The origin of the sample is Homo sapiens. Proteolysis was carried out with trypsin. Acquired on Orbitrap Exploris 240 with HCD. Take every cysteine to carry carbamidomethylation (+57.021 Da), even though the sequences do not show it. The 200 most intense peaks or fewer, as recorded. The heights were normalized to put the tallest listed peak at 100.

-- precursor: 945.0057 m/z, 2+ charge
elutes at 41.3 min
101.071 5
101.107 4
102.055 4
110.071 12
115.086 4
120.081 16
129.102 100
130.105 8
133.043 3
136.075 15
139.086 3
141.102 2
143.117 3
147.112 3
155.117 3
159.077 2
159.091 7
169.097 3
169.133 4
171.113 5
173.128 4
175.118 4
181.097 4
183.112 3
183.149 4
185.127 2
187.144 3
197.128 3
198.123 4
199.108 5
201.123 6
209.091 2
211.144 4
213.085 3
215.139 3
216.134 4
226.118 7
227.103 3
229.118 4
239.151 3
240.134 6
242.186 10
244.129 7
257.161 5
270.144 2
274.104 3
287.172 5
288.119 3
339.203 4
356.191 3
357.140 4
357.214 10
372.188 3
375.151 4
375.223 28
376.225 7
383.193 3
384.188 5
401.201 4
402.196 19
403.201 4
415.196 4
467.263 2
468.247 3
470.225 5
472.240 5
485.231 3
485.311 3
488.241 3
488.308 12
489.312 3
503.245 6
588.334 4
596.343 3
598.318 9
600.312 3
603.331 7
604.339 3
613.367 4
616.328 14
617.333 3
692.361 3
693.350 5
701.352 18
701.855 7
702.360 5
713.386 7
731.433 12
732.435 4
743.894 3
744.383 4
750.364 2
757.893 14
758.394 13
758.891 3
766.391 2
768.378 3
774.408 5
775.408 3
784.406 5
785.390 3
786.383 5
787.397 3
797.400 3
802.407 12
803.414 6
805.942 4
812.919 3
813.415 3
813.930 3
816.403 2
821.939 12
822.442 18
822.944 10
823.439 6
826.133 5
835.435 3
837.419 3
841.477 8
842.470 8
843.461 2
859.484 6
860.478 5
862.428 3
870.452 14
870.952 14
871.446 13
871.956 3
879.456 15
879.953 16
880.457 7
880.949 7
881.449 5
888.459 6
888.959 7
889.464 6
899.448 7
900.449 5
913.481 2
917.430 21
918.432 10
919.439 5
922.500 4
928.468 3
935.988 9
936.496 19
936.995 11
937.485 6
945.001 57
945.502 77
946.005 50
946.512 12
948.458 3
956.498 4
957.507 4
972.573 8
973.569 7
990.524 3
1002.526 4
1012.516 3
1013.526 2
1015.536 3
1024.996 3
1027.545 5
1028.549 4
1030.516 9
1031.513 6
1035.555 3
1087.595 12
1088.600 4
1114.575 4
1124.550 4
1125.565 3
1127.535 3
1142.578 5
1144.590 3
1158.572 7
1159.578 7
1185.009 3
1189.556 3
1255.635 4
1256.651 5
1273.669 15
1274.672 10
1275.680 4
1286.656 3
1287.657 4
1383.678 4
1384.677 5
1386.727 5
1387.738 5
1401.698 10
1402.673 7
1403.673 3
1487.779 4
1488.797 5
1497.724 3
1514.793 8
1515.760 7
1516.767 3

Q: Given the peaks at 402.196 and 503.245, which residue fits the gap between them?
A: It works out to 101.049, which fits threonine (T) (residue mass 101.048).

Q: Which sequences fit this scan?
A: KSADTLWDIQKDLKDL
Reliability: secure, 99%
Competing matches: none

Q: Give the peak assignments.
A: imm Q = 101.071; a1 = 101.107; internal-SA = 159.077; imm W = 159.091; internal-TL-CO = 187.144; internal-TL-H2O = 197.128; b2-H2O = 198.123; b2-NH3 = 199.108; internal-TL = 215.139; b2 = 216.134; y2-H2O = 229.118; internal-LK = 242.186; internal-KD = 244.129; internal-QK = 257.161; b3-NH3 = 270.144; internal-SAD = 274.104; b3 = 287.172; internal-ADT = 288.119; y3-H2O = 357.214; internal-QKD = 372.188; internal-SADT = 375.151; y3 = 375.223; y3 isotope = 376.225; b4-H2O = 384.188; internal-ADTL = 401.201; b4 = 402.196; b4 isotope = 403.201; internal-LWD = 415.196; internal-DLKD = 472.240; b5-H2O = 485.231; y4 = 488.308; y4 isotope = 489.312; b5 = 503.245; a6 = 588.334; b6-H2O = 598.318; y5 = 603.331; y5 isotope = 604.339; b6 = 616.328; b6 isotope = 617.333; b12^2 = 701.352; b12^2 isotope = 701.855; b12^2 2nd isotope = 702.360; y6 = 731.433; y6 isotope = 732.435; b13^2 = 757.893; b13^2 isotope = 758.394; b13^2 2nd isotope = 758.891; a7 = 774.408; a7 isotope = 775.408; b7-H2O = 784.406; b7-NH3 = 785.390; b7 = 802.407; b7 isotope = 803.414; b14^2 = 821.939; b14^2 isotope = 822.442; b14^2 2nd isotope = 822.944; b14^2 3rd isotope = 823.439; y7-H2O = 841.477; y7-NH3 = 842.470; y7 = 859.484; b15-H2O^2 = 870.452; b15-H2O^2 isotope = 870.952; b15-H2O^2 2nd isotope = 871.446; b15-H2O^2 3rd isotope = 871.956; b15^2 = 879.456; b15^2 isotope = 879.953; b15^2 2nd isotope = 880.457; b8 = 917.430; b8 isotope = 918.432; b8 2nd isotope = 919.439; precursor-H2O^2 = 935.988; precursor-NH3^2 = 936.496; precursor-NH3^2 isotope = 936.995; precursor^2 = 945.001; precursor^2 isotope = 945.502; precursor^2 2nd isotope = 946.005; precursor^2 3rd isotope = 946.512; y8 = 972.573; y8 isotope = 973.569; a9 = 1002.526; b9-H2O = 1012.516; b9-H2O isotope = 1013.526; b9 = 1030.516; b9 isotope = 1031.513; y9 = 1087.595; y9 isotope = 1088.600; b10 = 1158.572; b10 isotope = 1159.578; y10-NH3 = 1256.651; y10 = 1273.669; y10 isotope = 1274.672; y10 2nd isotope = 1275.680; b11 = 1286.656; b11 isotope = 1287.657; b12-H2O = 1383.678; b12-NH3 = 1384.677; b12 = 1401.698; b13 = 1514.793

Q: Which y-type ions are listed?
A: y3, y4, y5, y6, y7, y8, y9 and y10.

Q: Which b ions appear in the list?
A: b2, b3, b4, b5, b6, b7, b8, b9, b10, b11, b12, b13, b14 and b15.

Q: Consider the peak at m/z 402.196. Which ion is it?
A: The signal at m/z 402.196 is annotated b4: the first 4 residues (KSAD), charge 1+.

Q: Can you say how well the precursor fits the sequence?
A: Calculated m/z: 945.0044; error: +1.4 ppm.